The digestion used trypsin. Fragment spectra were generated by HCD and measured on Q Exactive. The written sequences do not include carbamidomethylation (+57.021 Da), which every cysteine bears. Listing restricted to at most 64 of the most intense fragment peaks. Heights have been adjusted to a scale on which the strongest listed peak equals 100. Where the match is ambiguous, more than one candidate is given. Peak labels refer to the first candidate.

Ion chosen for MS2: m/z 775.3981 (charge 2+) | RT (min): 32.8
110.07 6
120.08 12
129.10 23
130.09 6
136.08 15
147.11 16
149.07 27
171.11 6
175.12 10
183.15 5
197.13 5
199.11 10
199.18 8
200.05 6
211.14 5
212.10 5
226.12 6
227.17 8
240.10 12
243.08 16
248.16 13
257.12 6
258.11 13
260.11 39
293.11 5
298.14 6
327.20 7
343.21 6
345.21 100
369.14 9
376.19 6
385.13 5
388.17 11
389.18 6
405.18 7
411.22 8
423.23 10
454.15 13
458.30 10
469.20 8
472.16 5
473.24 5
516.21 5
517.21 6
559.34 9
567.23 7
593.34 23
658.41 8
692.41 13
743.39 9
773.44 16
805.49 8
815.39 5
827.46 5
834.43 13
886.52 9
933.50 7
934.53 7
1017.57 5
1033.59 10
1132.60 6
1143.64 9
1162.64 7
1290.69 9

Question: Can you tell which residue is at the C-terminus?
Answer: Lysine, symbol K.

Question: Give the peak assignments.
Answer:
- immonium F, 120.08
- y1-H2O, 129.10
- y1-NH3, 130.09
- y1, 147.11
- internal PT-CO, 171.11
- internal IP-CO, 183.15
- internal PT, 199.11
- internal IP, 211.14
- internal QE-H2O, 240.10
- b2-NH3, 243.08
- y2, 248.16
- internal QQ, 257.12
- internal QE, 258.11
- b2, 260.11
- y3-H2O, 327.20
- y3, 345.21
- internal FID, 376.19
- b3, 388.17
- internal QEF, 405.18
- y4, 458.30
- b4, 517.21
- y5, 559.34
- y6, 658.41
- y7, 773.44
- y8, 886.52
- y9, 1033.59
- y10, 1162.64
- y11, 1290.69

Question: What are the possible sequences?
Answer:
1) MQQEFIDVTIPTK (very high, 99%)

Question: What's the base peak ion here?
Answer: The signal at m/z 345.21 is annotated y3: the last 3 residues (PTK), charge 1+.